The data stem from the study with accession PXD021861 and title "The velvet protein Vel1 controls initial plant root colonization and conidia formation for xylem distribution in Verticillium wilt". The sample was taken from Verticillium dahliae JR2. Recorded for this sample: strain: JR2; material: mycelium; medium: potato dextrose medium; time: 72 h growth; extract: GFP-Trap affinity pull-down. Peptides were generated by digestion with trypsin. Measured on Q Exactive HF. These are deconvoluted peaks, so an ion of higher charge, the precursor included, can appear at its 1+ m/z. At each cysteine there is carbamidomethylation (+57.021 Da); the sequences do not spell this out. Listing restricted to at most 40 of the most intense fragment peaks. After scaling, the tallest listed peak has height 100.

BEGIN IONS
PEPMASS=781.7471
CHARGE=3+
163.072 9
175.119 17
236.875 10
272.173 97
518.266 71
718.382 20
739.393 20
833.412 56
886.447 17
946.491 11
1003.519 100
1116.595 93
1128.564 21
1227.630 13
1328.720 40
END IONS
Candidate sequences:
  KPTPSDLFNQVLGLDTVGQSAR | high, 90%
PTMs: none
Elemental formula: C102H167N29O34
Backbone bonds with an ion: 9 of 21
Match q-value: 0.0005
Neutral mass: 2342.219 Da
Order taken from the database: K1-L7, F8-Q10, T16-V17, G18-A21
Fragment assignments: 1003.52 (y10), 1116.60 (y11), 518.27 (y5), 833.41 (y8), 1128.56 (b10), 718.38 (y7), 739.39 (b7), 175.12 (y1), 1227.63 (b11), 946.49 (y9)